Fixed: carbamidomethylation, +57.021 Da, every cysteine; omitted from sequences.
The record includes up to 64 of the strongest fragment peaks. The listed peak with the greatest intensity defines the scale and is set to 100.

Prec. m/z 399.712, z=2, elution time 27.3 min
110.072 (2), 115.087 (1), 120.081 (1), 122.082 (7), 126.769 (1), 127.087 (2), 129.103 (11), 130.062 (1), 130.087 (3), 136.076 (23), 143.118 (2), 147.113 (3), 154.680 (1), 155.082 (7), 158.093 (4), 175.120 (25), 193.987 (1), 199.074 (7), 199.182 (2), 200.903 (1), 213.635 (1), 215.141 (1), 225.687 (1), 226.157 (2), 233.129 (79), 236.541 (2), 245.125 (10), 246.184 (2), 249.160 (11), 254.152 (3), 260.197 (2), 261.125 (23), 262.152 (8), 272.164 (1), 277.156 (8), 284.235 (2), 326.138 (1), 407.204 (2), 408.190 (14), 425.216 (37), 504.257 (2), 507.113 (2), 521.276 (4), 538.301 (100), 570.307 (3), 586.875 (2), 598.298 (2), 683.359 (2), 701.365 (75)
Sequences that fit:
1) PYIYSR 99%
Monoisotopic mass: 797.4072 Da
Intensity explained: 84%
Bond coverage: 5 of 5
Protein match: Sphingomyelin phosphodiesterase 3 (SMPD3, Q9NY59)
Taxon: Homo sapiens
Order not shown by the fragments: none
Peak annotations: 538.301 (y4) | 233.129 (a2) | 701.365 (y5) | 425.216 (y3) | 175.120 (y1) | 136.076 (imm Y) | 261.125 (b2) | 408.190 (y3-NH3) | 249.160 (YI-CO internal) | 245.125 (y2-NH3) | 262.152 (y2) | 277.156 (YI internal) | 521.276 (y4-NH3) | 158.093 (y1-NH3) | 683.359 (y5-H2O) | 407.204 (y3-H2O)

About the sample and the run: Species sampled: Homo sapiens. The protease used was trypsin. For these spectra the fragmentation method was HCD.